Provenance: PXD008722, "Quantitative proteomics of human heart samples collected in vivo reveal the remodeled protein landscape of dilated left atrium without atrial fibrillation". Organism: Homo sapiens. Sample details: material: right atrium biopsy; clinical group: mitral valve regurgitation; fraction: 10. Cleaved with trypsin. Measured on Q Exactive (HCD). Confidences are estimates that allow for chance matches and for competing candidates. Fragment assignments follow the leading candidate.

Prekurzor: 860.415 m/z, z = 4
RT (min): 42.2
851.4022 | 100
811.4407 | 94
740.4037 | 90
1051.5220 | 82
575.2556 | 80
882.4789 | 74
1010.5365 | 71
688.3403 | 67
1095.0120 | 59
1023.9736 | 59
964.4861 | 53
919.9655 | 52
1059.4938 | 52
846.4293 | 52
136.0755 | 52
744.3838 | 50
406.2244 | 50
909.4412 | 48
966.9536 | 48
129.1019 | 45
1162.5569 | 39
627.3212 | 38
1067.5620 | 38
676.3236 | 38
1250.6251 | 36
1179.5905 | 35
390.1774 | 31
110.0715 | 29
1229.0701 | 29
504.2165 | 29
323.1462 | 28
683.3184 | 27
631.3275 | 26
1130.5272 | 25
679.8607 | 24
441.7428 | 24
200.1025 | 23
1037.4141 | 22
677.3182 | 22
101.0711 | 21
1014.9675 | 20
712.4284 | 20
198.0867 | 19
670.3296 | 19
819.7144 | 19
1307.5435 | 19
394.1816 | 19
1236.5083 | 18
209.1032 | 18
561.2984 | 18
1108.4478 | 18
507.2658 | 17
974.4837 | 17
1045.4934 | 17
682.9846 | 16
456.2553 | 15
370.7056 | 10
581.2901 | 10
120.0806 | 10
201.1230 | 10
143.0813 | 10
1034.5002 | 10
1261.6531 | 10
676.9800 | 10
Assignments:
390.1774,y(3) +HAY
504.2165,y(4) +N
575.2556,y(5) +A
688.3403,y(6) +I
851.4022,y(7) +Y
964.4861,y(8) +L
1051.5220,y(9) +S
1250.6251,y(11) +AQ
456.2553,b(4)
627.3212,b(6) +NG
740.4037,b(7) +L
370.7056,b(7)++
811.4407,b(8) +A
406.2244,b(8)++
882.4789,b(9) +A
441.7428,b(9)++
1010.5365,b(10) +Q
1067.5620,b(11) +G
679.8607,b(13)++ +KY
744.3838,b(14)++ +E
909.4412,b(18)++
966.9536,b(19)++ +D
1023.9736,b(21)++ +GG
682.9846,b(21)+++
1059.4938,b(22)++ +A
1095.0120,b(23)++ +A
1130.5272,b(24)++ +A
1034.5002,y(9)-NH3
1162.5569,y(10)-NH3
581.2901,y(10)-H2O++
1014.9675,b(21)-H2O++
1229.0701,b(26)-H2O++
143.0813,int AA
200.1025,int AQ
201.1230,int SL
209.1032,int HA
323.1462,int ANH
394.1816,int ANHA
101.0711,imm Q
110.0715,imm H
136.0755,imm Y
683.3184,b(21)+++ isotope
Ranking:
1. RAEVNGLAAQGKYEGSGEDGGAAAQSLYIANHAY (confident)
Monoisotopic mass: 3437.6236 Da | Share of listed intensity explained: 77% | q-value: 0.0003 | Species: Homo sapiens | Observed mass: 3437.631 Da | Order not fixed by the main ion series: R1-V4, N5-G6, K12-Y13, G15-E18, H32-Y34